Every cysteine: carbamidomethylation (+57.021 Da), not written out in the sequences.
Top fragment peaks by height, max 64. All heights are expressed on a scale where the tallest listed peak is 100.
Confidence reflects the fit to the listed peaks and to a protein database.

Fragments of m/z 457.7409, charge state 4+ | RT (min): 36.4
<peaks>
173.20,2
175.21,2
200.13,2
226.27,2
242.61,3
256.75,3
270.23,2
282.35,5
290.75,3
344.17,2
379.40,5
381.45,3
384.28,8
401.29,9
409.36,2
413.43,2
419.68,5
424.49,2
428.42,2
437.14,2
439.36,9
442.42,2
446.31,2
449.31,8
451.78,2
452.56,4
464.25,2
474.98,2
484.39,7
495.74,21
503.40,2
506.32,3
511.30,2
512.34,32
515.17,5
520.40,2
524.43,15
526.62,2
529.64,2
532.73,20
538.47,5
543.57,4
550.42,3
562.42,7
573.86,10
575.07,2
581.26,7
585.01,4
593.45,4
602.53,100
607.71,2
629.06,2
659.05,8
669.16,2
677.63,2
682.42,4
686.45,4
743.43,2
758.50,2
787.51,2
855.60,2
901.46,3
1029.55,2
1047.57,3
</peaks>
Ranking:
* RLNQIGVENTEENRR, probability 99%
Modifications: none | Theoretical neutral mass: 1826.9347 Da | Mass error: -0.1 ppm | Explained intensity: 46% | Bond coverage: 5 of 14 | Protein match: Fructose-bisphosphate aldolase (ALDOC, A0ABM5ENT0) | Protein positions: 43-57 | Observed mass: 1826.934 Da | Residues the ladder does not order: R1-N3, E8-R15
Identified fragments:
<peaks>
173.20,2 none
175.21,2 none
200.13,2 none
226.27,2 none
242.61,3 none
256.75,3 b4++
270.23,2 none
282.35,5 none
290.75,3 none
344.17,2 none
379.40,5 none
381.45,3 none
384.28,8 b3
401.29,9 none
409.36,2 none
413.43,2 none
419.68,5 none
424.49,2 none
428.42,2 none
437.14,2 none
439.36,9 none
442.42,2 none
446.31,2 none
449.31,8 none
451.78,2 none
452.56,4 none
464.25,2 none
474.98,2 none
484.39,7 none
495.74,21 none
503.40,2 none
506.32,3 none
511.30,2 none
512.34,32 b4
515.17,5 none
520.40,2 none
524.43,15 y8++
526.62,2 none
529.64,2 none
532.73,20 none
538.47,5 none
543.57,4 none
550.42,3 none
562.42,7 none
573.86,10 y9++
575.07,2 none
581.26,7 none
585.01,4 none
593.45,4 none
602.53,100 y10++
607.71,2 none
629.06,2 none
659.05,8 y11++
669.16,2 none
677.63,2 none
682.42,4 b6
686.45,4 none
743.43,2 none
758.50,2 none
787.51,2 none
855.60,2 none
901.46,3 none
1029.55,2 none
1047.57,3 y8
</peaks>

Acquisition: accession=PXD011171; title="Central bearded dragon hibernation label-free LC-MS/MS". Sample species: Pogona vitticeps. The digest was prepared with trypsin. Instrument used: Orbitrap Fusion Lumos. Low-resolution MS/MS; allow 0.5 m/z on fragment masses.